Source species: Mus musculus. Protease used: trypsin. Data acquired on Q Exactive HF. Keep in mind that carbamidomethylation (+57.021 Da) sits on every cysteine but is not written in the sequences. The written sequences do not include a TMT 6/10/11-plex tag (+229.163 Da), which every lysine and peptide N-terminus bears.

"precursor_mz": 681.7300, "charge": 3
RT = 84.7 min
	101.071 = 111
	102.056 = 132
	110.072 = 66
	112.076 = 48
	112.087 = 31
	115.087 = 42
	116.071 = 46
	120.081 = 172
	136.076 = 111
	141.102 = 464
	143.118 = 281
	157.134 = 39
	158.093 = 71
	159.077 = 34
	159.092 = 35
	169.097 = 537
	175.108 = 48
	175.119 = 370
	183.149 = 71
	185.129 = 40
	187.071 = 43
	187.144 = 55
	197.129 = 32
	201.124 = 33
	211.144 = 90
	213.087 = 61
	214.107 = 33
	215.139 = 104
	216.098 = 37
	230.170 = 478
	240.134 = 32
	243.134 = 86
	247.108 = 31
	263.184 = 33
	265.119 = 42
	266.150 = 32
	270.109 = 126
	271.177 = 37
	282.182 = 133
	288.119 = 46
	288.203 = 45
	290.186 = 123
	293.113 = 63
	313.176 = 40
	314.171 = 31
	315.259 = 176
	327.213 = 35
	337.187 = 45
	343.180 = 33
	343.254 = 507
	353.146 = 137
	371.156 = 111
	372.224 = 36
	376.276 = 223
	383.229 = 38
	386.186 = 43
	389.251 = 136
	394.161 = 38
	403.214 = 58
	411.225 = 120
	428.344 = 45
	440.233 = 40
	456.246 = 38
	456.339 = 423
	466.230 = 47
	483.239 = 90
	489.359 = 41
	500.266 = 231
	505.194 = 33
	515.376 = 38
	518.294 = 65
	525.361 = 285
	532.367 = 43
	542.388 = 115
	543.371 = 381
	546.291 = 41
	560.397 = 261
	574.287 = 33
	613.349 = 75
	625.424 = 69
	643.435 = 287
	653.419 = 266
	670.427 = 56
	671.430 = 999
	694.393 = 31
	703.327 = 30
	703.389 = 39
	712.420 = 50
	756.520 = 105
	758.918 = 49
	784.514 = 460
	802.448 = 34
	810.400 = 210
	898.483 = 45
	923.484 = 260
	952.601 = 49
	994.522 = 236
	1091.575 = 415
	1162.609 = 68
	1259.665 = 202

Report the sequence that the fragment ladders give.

The uncharged mass of the precursor at m/z 681.7300 (3+) is 2042.168 Da.

From a start of water plus a proton (19.018), the y ions read from the C-terminal end:
y1 175.119: +156.101 = R
y2 288.203: +113.084 = L/I
y3 389.251: +101.048 = T
y4 518.294: +129.043 = E
y6 810.400: +292.106 = a gap consistent with E + Y
y7 923.484: +113.084 = L/I
y8 994.522: +71.038 = A
y9 1091.575: +97.053 = P
y10 1162.609: +71.034 = A
y11 1259.665: +97.056 = P
What remains between the final y ion and the whole peptide (MH+)? 783.51 = an unresolved gap

The b-ion series, read from the N-terminus, with a start of 1.007 (one proton):
b1 343.254: +342.247 = L/I with the terminal +229.16
b2 456.339: +113.085 = L/I
b3 543.371: +87.032 = S
b4 671.430: +128.059 = Q
b5 784.514: +113.084 = L/I
b7 952.601: +168.087 = a gap consistent with A + P

The steps fix LLSQLPAPAL[gap 292.106]ETLR, where a mass stands for residues that they leave open. I and L are not distinguished.

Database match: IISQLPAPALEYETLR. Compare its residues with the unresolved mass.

Gap 292.106 -> EY (292.106)
Peptide mass: 2042.161 Da (calculated).

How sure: near certain
Interpreted peaks:
m/z 101.071: immonium Q
m/z 102.056: immonium E
m/z 112.087: immonium R-NH3
m/z 136.076: immonium Y
m/z 141.102: internal-PA-CO
m/z 157.134: internal-AL-CO
m/z 158.093: y1-NH3
m/z 169.097: internal-PA
m/z 175.119: y1
m/z 183.149: internal-LP-CO
m/z 185.129: internal-AL
m/z 187.144: internal-TL-CO
m/z 197.129: internal-TL-H2O
m/z 201.124: internal-IS
m/z 211.144: internal-LP
m/z 215.139: internal-TL
m/z 216.098: internal-SQ
m/z 230.170: cleaved tag
m/z 240.134: internal-APA
m/z 243.134: internal-LE
m/z 265.119: internal-EY-CO
m/z 266.150: internal-PAP
m/z 271.177: y2-NH3
m/z 282.182: internal-LPA
m/z 288.203: y2
m/z 293.113: internal-EY
m/z 314.171: internal-ALE
m/z 315.259: a1
m/z 337.187: internal-PAPA
m/z 343.254: b1
m/z 372.224: y3-NH3
m/z 389.251: y3
m/z 394.161: internal-YET
m/z 411.225: internal-PALE
m/z 428.344: a2
m/z 456.339: b2
m/z 515.376: a3
m/z 518.294: y4
m/z 525.361: b3-H2O
m/z 543.371: b3
m/z 546.291: y9 2+
m/z 574.287: internal-PALEY
m/z 643.435: a4
m/z 653.419: b4-H2O
m/z 671.430: b4
m/z 703.327: internal-PALEYE
m/z 756.520: a5
m/z 784.514: b5
m/z 810.400: y6
m/z 923.484: y7
m/z 952.601: b7
m/z 994.522: y8
m/z 1091.575: y9
m/z 1162.609: y10
m/z 1259.665: y11